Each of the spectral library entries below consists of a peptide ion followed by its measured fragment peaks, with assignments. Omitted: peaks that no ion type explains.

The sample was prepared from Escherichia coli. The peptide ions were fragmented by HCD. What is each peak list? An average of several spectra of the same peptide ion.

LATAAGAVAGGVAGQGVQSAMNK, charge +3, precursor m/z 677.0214
- 147.113; 39 <y1+>
- 157.134; 35 <a2+>
- 185.129; 44 <b2+>
- 261.156; 52 <y2+>
- 392.192; 32 <y3+>
- 463.229; 35 <y4+>
- 538.299; 28 <b7-H2O+>
- 550.266; 62 <y5+>
- 556.311; 25 <b7+>
- 637.366; 28 <b8-H2O+>
- 661.297; 32 <y6-NH3+>
- 822.450; 36 <b11-H2O+>
- 834.415; 100 <y8+>
- 840.459; 35 <b11+>
- 1019.494; 76 <y10+>
- 1090.532; 56 <y11+>
P(correct): 0.99